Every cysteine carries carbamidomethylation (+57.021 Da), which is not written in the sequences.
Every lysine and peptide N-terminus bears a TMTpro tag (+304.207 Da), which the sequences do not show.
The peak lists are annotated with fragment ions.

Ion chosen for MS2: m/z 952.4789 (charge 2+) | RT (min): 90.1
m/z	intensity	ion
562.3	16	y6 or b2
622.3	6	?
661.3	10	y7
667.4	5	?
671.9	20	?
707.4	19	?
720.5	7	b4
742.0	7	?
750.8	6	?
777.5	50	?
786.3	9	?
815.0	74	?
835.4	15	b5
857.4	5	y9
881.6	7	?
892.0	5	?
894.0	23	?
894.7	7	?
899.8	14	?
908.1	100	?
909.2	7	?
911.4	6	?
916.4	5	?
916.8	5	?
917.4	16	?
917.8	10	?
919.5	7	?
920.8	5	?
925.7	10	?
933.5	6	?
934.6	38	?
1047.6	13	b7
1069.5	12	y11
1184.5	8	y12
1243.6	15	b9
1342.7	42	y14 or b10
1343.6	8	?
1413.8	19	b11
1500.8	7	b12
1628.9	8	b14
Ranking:
* AWSADPDPVVASAGWA | 0.99
Calculated mass: 1902.9437 Da; Error: -0.2 ppm; Share of listed intensity explained: 27%; Backbone bonds with an ion: 7 of 15; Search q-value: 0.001; Protein match: DNA alkylation repair enzyme (KY5_7688, A0A291QMG9); Position in protein: 115-130; Specificity: one end was not made by the enzyme; Order not fixed by the main ion series: A1-A4, P6-D7, P8-V9, V10-A11, A13-G14, W15-A16

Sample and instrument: Organism(s): Streptomyces formicae. Experimental condition: material: whole-cell biomass; medium: SFM agar; time: 5 days growth. The proteins underwent trypsin digestion. Spectra from Orbitrap Eclipse, fragmentation method CID. The fragment scans are low resolution (about ±0.5 m/z).